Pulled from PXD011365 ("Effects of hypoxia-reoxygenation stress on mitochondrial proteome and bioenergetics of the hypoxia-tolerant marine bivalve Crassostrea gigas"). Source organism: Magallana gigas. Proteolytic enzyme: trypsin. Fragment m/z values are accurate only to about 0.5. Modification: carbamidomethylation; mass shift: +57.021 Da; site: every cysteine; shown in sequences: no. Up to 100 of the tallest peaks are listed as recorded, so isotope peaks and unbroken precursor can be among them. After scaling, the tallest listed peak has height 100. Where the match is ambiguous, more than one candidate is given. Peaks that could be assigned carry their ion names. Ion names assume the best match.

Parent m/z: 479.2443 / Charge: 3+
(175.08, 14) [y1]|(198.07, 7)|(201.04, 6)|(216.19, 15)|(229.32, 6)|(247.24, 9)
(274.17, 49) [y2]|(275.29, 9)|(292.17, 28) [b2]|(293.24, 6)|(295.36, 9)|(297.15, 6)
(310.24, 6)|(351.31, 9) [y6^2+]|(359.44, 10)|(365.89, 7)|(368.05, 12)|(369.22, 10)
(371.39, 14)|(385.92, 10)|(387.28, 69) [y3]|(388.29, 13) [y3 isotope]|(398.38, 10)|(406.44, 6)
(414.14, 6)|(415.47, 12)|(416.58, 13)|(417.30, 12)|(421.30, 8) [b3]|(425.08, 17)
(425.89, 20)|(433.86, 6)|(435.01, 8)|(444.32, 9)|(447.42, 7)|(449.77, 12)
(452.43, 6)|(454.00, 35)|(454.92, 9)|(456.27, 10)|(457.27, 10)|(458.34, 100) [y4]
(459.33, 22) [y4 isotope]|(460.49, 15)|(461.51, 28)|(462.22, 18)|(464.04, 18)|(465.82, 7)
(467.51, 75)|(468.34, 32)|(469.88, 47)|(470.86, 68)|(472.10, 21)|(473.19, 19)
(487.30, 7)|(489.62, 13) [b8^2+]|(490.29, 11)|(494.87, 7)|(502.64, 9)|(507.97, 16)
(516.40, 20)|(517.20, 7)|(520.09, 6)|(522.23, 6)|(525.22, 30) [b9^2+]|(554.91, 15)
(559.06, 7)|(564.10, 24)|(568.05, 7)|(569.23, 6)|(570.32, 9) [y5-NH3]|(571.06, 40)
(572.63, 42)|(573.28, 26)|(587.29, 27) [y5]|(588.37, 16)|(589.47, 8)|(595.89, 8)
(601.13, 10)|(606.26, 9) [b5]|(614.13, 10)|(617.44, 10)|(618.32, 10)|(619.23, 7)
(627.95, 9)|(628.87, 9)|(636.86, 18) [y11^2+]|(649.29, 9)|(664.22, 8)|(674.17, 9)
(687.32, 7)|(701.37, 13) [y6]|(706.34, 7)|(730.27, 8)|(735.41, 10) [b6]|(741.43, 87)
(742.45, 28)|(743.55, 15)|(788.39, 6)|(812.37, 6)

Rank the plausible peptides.
* YKEGQENEAIVR (confidence 99%)

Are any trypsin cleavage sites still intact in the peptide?
Missed after K2; count 1.

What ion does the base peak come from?
That peak, m/z 458.34, is y4: the last 4 residues (AIVR), charge 1+.

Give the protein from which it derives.
EF-hand domain-containing protein (A0A8W8JXS6), residues 719 to 730.